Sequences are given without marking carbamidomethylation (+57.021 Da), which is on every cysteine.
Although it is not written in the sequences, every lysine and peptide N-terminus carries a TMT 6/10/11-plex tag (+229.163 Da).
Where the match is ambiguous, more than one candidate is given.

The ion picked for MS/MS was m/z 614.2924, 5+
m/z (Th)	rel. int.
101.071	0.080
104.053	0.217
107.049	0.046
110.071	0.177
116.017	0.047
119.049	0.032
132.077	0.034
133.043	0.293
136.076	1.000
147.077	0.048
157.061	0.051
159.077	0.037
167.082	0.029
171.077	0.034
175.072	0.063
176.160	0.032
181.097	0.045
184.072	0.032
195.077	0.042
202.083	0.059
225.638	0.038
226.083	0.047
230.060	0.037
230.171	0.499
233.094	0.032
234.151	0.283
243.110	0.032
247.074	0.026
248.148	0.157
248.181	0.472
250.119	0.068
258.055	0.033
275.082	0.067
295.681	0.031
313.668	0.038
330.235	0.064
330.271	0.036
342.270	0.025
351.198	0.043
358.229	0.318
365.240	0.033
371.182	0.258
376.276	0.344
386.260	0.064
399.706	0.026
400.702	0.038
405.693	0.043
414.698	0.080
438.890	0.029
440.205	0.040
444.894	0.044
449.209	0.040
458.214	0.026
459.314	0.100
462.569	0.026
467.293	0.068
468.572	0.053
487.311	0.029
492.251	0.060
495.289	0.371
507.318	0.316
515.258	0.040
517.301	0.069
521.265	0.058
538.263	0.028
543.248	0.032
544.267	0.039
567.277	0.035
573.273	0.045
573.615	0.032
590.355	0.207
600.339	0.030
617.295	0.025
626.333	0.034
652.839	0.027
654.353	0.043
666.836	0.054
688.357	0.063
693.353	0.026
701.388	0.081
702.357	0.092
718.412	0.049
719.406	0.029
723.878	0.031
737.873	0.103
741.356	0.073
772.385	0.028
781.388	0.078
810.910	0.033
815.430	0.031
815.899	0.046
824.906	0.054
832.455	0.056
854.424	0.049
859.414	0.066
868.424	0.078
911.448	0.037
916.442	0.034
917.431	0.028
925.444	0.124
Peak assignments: none
Possible identities: no peptide assigned
Precursor neutral mass: 3066.426 Da

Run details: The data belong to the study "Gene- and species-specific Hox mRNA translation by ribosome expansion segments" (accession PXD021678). The specimen is from Mus musculus. Conditions of this sample: strain: C3H/10T1/2; material: cell lysate; extract: 4xS1m aptamer RNA pulldown, RNase A eluate. Proteins were subjected to digestion with trypsin. The measurements used LTQ Orbitrap Elite as the mass spectrometer and HCD for fragmentation.